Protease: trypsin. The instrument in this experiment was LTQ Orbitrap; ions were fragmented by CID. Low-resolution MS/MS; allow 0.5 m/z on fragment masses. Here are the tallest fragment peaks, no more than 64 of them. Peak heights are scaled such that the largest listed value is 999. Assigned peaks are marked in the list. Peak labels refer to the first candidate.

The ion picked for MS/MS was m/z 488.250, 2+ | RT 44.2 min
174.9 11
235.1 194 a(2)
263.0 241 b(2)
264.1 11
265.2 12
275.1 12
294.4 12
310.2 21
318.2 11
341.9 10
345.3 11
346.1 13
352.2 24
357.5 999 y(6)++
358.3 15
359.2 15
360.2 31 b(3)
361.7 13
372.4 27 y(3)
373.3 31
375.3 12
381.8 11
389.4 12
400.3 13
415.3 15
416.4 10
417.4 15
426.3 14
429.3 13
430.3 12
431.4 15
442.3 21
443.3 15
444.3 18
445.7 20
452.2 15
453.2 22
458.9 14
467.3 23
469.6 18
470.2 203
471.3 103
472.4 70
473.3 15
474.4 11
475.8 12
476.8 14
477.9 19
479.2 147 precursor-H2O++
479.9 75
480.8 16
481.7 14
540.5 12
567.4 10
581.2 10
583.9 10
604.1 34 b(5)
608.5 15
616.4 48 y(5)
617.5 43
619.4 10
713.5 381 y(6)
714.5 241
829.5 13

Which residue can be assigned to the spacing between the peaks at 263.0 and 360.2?
The match is proline (P): gap 97.2, residue mass 97.1.

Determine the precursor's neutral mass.
974.485 Da, the result of (m/z minus 1.00728) times 2.

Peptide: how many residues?
Number of residues: 8.

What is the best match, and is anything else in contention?
DFPPFPQK (confident, 99%)